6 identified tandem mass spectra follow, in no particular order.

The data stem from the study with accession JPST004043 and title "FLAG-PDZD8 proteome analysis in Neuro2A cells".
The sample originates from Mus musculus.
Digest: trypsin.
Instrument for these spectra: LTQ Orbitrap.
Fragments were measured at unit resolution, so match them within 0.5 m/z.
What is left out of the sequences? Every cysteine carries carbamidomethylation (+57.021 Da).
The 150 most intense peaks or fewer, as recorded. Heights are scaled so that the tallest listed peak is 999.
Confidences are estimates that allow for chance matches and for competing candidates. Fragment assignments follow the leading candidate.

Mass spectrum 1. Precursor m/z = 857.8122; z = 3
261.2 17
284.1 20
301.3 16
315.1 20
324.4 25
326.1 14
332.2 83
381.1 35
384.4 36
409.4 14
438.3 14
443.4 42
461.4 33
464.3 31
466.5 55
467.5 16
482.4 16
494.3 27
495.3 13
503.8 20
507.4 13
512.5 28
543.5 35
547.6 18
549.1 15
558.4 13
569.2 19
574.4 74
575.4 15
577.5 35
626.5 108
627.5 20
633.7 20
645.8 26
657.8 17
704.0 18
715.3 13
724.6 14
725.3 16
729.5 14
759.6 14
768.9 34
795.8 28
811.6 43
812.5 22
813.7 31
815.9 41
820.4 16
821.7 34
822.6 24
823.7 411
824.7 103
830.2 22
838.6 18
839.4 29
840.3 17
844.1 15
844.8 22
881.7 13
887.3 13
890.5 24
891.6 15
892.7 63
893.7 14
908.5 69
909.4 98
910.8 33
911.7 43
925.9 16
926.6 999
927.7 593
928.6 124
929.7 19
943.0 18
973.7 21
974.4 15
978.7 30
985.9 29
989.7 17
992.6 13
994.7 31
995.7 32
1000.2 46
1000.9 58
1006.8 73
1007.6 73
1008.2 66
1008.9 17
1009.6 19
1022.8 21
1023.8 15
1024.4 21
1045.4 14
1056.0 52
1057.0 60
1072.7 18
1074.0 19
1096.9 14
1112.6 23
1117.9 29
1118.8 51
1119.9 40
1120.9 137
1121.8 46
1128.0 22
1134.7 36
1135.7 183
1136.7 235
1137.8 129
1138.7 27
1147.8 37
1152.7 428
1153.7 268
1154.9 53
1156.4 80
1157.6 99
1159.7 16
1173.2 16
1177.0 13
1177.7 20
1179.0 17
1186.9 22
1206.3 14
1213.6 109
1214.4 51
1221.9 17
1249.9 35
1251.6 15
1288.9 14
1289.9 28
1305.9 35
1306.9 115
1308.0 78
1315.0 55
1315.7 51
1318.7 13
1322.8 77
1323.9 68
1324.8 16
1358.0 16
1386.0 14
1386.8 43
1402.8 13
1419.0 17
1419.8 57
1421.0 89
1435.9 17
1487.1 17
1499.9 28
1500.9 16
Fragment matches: 332.2 y3 | 461.4 y4 | 574.4 y5 | 1152.7 y10 | 1322.8 y12 | 823.7 y15++ | 973.7 y18++ | 384.4 b3 | 626.5 b5 | 811.6 b7 | 926.6 b8 | 1136.7 b10 | 1249.9 b11 | 1306.9 b12 | 1419.8 b13 | 1120.9 b20++ | 1156.4 b21++ | 1213.6 b22++ | 1134.7 y10-H2O | 1135.7 y10-NH3 | 1499.9 b14-NH3 | 575.4 y5 iso1 | 627.5 b5 iso1 | 812.5 b7 iso1 | 927.7 b8 iso1 | 1137.8 b10 iso1 | 1153.7 y10 iso1 | 1308.0 b12 iso1 | 1323.9 y12 iso1 | 1500.9 b14-NH3 iso1
Peptide call: NLRLEGQDPLLGLPPRVEIEANK, 0.99
From protein: PDZ domain-containing protein 8 (Pdzd8, B9EJ80)

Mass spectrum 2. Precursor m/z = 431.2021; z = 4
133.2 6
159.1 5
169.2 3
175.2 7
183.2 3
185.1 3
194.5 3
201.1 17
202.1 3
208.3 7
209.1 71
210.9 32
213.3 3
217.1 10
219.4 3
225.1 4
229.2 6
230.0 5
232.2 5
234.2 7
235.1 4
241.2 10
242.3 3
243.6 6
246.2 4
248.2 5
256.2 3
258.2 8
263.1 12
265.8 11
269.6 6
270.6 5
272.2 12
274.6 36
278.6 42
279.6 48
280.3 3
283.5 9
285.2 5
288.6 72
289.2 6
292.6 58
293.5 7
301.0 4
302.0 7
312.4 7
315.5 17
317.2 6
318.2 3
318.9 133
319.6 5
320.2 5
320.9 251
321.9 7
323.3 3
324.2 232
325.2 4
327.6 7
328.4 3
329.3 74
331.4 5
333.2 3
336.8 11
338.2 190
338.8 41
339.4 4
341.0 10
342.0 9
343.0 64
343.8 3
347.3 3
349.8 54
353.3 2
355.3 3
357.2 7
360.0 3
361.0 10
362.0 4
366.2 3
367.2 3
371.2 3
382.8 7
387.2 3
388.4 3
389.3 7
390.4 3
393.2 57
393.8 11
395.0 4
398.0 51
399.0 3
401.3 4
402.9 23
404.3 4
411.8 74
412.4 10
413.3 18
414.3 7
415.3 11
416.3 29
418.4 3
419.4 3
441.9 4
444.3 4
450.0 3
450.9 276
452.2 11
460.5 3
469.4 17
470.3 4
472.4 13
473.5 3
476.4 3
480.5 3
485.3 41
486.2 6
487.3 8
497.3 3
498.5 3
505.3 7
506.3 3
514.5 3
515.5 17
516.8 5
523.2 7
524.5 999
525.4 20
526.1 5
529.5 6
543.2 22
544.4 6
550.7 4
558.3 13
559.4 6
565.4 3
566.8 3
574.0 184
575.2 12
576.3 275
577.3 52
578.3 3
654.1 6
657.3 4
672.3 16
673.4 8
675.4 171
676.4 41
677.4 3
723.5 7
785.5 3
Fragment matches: 543.2 y4 | 450.9 y7++ | 524.5 y8++ | 574.0 y9++ | 329.3 b3 | 416.3 b4 | 576.3 b5 | 675.4 b6 | 338.2 b6++ | 411.8 b7++ | 402.9 b7-H2O++ | 544.4 y4 iso1 | 577.3 b5 iso1 | 676.4 b6 iso1
Peptide call: TRASCVFDIEACHR, 0.99
From protein: PDZ domain-containing protein 8 (Pdzd8, B9EJ80)

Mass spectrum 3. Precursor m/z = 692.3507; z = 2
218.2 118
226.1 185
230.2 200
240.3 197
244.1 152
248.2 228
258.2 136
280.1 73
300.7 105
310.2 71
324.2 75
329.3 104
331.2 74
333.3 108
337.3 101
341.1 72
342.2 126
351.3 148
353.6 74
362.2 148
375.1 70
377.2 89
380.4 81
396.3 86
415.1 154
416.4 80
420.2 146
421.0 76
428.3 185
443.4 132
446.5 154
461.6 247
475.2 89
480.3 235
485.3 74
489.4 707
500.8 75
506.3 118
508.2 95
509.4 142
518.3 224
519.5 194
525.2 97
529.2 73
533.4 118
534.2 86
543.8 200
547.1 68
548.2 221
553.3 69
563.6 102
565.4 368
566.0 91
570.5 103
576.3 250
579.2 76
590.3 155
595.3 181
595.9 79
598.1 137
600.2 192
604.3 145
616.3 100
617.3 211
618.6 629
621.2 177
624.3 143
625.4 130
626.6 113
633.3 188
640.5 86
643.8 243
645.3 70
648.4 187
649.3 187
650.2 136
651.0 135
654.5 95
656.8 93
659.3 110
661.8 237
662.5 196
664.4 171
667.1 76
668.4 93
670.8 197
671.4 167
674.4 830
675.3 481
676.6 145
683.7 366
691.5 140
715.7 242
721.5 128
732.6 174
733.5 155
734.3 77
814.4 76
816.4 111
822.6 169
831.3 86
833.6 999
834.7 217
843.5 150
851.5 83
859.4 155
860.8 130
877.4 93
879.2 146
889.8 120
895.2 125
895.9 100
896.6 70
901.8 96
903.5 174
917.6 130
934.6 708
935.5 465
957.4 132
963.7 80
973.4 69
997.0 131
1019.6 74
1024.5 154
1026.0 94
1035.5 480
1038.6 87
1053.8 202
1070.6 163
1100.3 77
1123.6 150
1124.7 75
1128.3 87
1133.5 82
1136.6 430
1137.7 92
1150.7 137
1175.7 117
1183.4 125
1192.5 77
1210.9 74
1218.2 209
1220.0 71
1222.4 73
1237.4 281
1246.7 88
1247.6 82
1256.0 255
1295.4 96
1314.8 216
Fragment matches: 248.2 y2 | 489.4 y4 | 618.6 y5 | 732.6 y6 | 833.6 y7 | 934.6 y8 | 1035.5 y9 | 1136.6 b11 | 230.2 y2-H2O | 816.4 y7-NH3 | 1192.5 y11-NH3 | 244.1 b3-H2O | 331.2 b4-H2O | 877.4 b9-H2O | 683.7 p-H2O++ | 834.7 y7 iso1 | 935.5 y8 iso1 | 1137.7 b11 iso1
Peptide call: SSSSTTTNEKITK, 0.99
From protein: AT-rich interactive domain-containing protein 1A (Arid1a, A2BH40)

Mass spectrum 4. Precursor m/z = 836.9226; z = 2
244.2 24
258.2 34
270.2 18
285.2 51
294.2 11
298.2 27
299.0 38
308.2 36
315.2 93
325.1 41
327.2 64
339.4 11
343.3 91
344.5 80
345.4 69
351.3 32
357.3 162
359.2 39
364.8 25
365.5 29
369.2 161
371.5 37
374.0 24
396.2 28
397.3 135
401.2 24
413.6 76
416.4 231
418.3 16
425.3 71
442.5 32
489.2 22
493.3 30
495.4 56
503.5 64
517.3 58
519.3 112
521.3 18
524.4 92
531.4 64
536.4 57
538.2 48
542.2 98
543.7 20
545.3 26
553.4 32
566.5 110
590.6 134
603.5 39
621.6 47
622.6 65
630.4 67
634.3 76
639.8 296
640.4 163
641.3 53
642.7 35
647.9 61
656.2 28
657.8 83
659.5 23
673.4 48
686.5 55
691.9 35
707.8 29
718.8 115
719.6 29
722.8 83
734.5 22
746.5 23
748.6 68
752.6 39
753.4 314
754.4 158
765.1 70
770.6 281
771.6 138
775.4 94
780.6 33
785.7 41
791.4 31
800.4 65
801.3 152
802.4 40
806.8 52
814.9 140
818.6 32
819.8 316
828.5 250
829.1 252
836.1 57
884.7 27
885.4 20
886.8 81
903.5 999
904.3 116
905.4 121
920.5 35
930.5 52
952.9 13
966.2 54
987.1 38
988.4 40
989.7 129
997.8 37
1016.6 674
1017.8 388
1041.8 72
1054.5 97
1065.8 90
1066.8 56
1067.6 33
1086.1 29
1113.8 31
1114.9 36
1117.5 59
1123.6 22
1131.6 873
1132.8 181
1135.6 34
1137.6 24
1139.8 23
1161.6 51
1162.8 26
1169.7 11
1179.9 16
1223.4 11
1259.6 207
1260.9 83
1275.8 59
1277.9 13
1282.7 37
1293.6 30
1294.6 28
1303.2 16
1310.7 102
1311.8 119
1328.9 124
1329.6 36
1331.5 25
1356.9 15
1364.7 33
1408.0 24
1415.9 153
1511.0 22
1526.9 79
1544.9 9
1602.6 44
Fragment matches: 416.4 y4 | 503.5 y5 | 590.6 y6 | 903.5 y9 | 1016.6 y10 | 1131.6 y11 | 566.5 y11++ | 1259.6 y12 | 1415.9 y14 | 258.2 b2 | 315.2 b3 | 770.6 b7 | 1328.9 b13 | 298.2 b3-NH3 | 397.3 b4-NH3 | 524.4 b5-H2O | 640.4 b6-NH3 | 752.6 b7-H2O | 753.4 b7-NH3 | 1065.8 b10-H2O | 1310.7 b13-H2O | 1311.8 b13-NH3 | 641.3 b6-NH3 iso1 | 754.4 b7-NH3 iso1 | 771.6 b7 iso1 | 904.3 y9 iso1 | 1017.8 y10 iso1 | 1132.8 y11 iso1
Peptide call: QEGVKDLPSESSAPTK, 0.99
From protein: PDZ domain-containing protein 8 (Pdzd8, B9EJ80)

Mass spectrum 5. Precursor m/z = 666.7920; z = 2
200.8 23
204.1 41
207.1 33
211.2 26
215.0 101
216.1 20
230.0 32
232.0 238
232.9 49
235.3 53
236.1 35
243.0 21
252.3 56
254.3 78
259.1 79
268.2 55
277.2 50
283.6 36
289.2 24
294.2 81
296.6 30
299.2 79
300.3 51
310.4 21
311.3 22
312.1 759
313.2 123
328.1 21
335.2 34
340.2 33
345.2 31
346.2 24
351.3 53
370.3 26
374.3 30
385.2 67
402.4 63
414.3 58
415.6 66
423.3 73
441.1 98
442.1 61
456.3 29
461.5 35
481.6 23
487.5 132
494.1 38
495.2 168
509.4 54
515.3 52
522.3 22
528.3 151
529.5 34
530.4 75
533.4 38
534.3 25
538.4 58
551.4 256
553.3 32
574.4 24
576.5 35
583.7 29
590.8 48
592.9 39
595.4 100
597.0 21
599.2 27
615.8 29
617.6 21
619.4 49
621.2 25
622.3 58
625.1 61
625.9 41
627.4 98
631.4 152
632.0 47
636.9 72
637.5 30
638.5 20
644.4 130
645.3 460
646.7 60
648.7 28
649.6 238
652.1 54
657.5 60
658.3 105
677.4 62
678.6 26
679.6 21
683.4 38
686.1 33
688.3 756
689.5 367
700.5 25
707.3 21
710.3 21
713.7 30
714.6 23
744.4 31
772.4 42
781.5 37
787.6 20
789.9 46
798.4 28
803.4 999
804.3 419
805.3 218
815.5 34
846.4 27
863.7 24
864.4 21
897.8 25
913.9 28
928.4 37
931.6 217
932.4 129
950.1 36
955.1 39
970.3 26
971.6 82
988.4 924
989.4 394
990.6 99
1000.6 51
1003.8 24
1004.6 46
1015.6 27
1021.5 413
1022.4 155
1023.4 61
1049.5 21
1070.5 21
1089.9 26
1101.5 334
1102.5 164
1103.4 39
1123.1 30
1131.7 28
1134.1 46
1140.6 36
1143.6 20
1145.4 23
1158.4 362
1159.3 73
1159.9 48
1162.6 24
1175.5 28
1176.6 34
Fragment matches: 312.1 y2 | 441.1 y3 | 528.3 y4 | 688.3 y5 | 803.4 y6 | 988.4 y8 | 495.2 y8++ | 1101.5 y9 | 551.4 y9++ | 631.4 y10++ | 232.0 b2 | 345.2 b3 | 645.3 b6 | 1021.5 b9 | 1158.4 b10 | 294.2 y2-H2O | 215.0 b2-NH3 | 627.4 b6-H2O | 204.1 a2 | 689.5 y5 iso1 | 804.3 y6 iso1 | 989.4 y8 iso1 | 1022.4 b9 iso1 | 1102.5 y9 iso1 | 1159.3 b10 iso1
Peptide call: ACIGKDCSEHR, 0.99
From protein: Probable helicase senataxin (Setx, A2AKX3)

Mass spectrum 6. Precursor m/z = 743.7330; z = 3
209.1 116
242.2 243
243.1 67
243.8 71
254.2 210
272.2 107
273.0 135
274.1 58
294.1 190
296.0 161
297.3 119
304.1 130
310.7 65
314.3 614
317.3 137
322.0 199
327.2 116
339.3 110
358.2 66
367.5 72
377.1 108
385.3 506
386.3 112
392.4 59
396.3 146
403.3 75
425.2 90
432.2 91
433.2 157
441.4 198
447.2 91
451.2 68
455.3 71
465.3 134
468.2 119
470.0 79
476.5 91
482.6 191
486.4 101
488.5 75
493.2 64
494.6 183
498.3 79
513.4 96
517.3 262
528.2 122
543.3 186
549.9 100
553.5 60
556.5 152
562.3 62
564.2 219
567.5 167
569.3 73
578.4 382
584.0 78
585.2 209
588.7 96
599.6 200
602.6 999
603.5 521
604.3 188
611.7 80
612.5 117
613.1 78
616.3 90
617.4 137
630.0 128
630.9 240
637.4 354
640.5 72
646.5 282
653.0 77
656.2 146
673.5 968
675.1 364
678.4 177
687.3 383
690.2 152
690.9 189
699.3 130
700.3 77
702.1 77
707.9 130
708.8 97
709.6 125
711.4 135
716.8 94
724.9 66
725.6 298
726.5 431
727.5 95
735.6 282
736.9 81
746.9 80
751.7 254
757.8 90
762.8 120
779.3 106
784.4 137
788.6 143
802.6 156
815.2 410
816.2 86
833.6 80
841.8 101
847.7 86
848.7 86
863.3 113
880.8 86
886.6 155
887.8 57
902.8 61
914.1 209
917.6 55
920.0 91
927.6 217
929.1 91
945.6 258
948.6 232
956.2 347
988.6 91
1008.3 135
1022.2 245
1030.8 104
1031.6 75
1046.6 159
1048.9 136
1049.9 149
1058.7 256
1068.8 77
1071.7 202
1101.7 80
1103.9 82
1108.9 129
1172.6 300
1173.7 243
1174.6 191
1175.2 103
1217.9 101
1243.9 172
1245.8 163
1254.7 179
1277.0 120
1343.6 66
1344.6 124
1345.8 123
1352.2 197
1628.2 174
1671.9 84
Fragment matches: 317.3 y3 | 602.6 y6 | 673.5 y7 | 886.6 y10 | 630.9 y14++ | 1071.7 y23++ | 314.3 b3 | 385.3 b4 | 553.5 b6 | 640.5 b7 | 707.9 b15++ | 863.3 b19++ | 578.4 b12-H2O++ | 612.5 a7 | 603.5 y6 iso1
Peptide call: SLLAPASETVFGLGAAAAPTSAAR, 0.90
From protein: Eukaryotic translation initiation factor 2-alpha kinase 3 (Eif2ak3, Q9Z2B5)